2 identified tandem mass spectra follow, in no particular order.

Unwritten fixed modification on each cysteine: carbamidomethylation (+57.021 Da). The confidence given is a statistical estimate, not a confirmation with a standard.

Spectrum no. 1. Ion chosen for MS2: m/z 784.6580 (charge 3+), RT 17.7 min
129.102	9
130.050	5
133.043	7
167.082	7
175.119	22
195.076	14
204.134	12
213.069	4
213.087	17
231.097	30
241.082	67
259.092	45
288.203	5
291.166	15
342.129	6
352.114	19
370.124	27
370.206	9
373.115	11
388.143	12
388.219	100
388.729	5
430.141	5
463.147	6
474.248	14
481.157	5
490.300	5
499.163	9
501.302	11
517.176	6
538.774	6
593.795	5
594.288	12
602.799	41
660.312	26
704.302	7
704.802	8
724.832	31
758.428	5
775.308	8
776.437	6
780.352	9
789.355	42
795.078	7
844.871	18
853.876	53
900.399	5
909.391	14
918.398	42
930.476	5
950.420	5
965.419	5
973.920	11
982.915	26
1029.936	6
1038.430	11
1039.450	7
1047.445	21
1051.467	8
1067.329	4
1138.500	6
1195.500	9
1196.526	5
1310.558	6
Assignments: 175.12 is y1 | 288.20 is y2 | 490.30 is y4 | 474.25 is y8++ | 538.77 is y9++ | 602.80 is y10++ | 660.31 is y11++ | 724.83 is y12++ | 789.36 is y13++ | 853.88 is y14++ | 918.40 is y15++ | 982.92 is y16++ | 1047.45 is y17++ | 259.09 is b2 | 517.18 is b4 | 593.80 is y10-H2O++ | 594.29 is y10-NH3++ | 780.35 is y13-H2O++ | 844.87 is y14-H2O++ | 909.39 is y15-H2O++ | 973.92 is y16-H2O++ | 1038.43 is y17-H2O++ | 241.08 is b2-H2O | 370.12 is b3-H2O | 499.16 is b4-H2O | 231.10 is a2
Best hit: EEEEEEEEDQEGDRETTIR
Estimated confidence: firm, 99%
Mass error: +0.0 ppm
Explained intensity: 61%
Taxon: Homo sapiens
Observed mass: 2350.952 Da
Order taken from the database: G12-E15

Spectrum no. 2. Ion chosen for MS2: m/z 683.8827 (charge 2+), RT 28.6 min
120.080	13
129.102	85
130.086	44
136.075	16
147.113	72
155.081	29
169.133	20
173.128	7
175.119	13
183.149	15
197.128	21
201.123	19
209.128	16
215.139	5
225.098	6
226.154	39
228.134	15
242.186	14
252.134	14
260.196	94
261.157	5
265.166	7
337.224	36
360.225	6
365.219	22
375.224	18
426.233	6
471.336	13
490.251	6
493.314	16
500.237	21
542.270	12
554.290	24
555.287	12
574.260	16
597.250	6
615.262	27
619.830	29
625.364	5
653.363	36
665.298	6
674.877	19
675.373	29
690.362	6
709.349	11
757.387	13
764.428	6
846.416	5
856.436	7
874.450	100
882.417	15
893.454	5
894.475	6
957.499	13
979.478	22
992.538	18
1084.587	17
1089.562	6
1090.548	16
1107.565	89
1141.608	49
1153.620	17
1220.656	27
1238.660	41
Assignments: 147.11 is y1 | 260.20 is y2 | 375.22 is y3 | 490.25 is y4 | 690.36 is y6 | 874.45 is y8 | 1084.59 is y10 | 1141.61 is y11 | 1238.66 is y12 | 619.83 is y12++ | 226.15 is b2 | 493.31 is b5 | 764.43 is b8 | 992.54 is b10 | 1107.57 is b11 | 554.29 is b11++ | 1220.66 is b12 | 129.10 is y1-H2O | 130.09 is y1-NH3 | 242.19 is y2-H2O | 856.44 is y8-H2O | 209.13 is b2-NH3 | 265.17 is b3-H2O | 1089.56 is b11-H2O | 1090.55 is b11-NH3 | 674.88 is prec-H2O++ | 675.37 is prec-NH3++ | 155.08 is int(PG) | 173.13 is int(SL-CO) | 201.12 is int(SL) | 252.13 is int(PGP) | 365.22 is int(PGPL) | 500.24 is int(PSSLD) | 615.26 is int(PSSLDD)
Best hit: KPGPLPSSLDDLK
Estimated confidence: firm, 99%
Mass error: +0.3 ppm
Explained intensity: 73%
Taxon: Homo sapiens
Observed mass: 1365.751 Da
Order taken from the database: P4-L5, P6-S7

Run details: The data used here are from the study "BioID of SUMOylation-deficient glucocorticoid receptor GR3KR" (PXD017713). Organism(s): Homo sapiens. Digestion of the proteins employed trypsin. Spectra from LTQ Orbitrap Elite, fragmentation method HCD.